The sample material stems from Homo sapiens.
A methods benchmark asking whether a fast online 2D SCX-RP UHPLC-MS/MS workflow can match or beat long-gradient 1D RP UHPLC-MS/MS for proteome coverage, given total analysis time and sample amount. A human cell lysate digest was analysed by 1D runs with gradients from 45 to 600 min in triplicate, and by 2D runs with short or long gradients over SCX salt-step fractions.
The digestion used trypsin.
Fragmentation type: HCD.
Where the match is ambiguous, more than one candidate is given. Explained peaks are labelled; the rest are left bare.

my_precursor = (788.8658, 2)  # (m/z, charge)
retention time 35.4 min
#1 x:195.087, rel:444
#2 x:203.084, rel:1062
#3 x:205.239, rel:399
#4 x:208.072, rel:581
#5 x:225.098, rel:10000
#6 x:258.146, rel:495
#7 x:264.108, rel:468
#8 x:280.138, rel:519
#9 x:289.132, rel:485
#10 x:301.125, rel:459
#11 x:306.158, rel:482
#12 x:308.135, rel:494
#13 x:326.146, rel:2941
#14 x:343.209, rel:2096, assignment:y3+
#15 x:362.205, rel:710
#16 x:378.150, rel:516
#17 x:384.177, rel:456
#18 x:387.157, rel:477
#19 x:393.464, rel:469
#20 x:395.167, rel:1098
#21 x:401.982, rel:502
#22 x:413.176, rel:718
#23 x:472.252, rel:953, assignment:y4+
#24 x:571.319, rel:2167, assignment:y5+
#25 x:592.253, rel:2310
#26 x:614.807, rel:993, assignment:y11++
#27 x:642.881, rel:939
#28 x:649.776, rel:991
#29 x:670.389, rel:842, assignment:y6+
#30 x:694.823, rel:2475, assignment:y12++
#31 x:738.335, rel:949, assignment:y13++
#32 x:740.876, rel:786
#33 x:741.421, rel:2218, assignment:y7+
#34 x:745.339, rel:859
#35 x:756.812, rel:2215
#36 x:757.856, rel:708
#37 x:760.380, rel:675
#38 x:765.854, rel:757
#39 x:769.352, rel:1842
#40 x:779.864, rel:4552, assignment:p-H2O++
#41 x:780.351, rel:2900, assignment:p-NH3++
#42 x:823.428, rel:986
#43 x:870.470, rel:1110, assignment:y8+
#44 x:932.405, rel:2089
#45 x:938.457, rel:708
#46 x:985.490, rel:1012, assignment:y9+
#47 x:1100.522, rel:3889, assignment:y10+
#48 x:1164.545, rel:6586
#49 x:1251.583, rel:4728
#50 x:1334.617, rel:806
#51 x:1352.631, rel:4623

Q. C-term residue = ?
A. Arginine, R.

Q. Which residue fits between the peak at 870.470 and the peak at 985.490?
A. They sit 115.020 apart, and that matches aspartate (D) (residue mass 115.027).

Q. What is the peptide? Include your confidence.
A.
1) TSC(cam)KDDEAVVQ(deam)APR, 99%

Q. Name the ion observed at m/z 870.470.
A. The ion observed at m/z 870.470 is y8+. It represents the last 8 residues (EAVVQAPR), charge 1+.

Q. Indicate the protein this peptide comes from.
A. Nuclear pore complex protein Nup214 (NUP214, P35658), residues 1001 to 1014.

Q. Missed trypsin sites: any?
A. n = 1; after K4.

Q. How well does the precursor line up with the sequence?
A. Taking 788.8672 as the calculated m/z, the error equals -1.8 ppm.